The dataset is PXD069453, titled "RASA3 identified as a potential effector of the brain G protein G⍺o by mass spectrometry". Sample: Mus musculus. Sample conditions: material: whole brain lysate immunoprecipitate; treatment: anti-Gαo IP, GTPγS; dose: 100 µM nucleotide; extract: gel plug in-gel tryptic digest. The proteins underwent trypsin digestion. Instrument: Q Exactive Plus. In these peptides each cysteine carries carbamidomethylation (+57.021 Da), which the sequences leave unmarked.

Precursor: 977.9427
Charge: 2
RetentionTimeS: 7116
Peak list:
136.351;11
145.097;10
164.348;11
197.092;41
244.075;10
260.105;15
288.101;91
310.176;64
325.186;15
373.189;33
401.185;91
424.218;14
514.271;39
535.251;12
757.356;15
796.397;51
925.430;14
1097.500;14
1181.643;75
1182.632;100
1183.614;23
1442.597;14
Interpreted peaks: 401.185 b3, 288.101 b2, 796.397 y6, 514.271 b4, 373.189 a3, 757.356 b6, 260.105 a2, 925.430 y7, 1097.500 y9, 424.218 y3, 535.251 y4-NH3
Shortlist:
* (+26)-TCLLNETGDEPFQYKN [90%]
Modified residues: an acetaldehyde adduct on the N-terminus
Calculated monoisotopic mass: 1953.8778 Da
Cleavages seen: 8 of 15
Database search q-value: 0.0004
Neutral mass: 1953.871 Da
Residues whose order the peaks leave open: T1-C2, N5-E6, G8-D9, P11-Q13, Y14-N16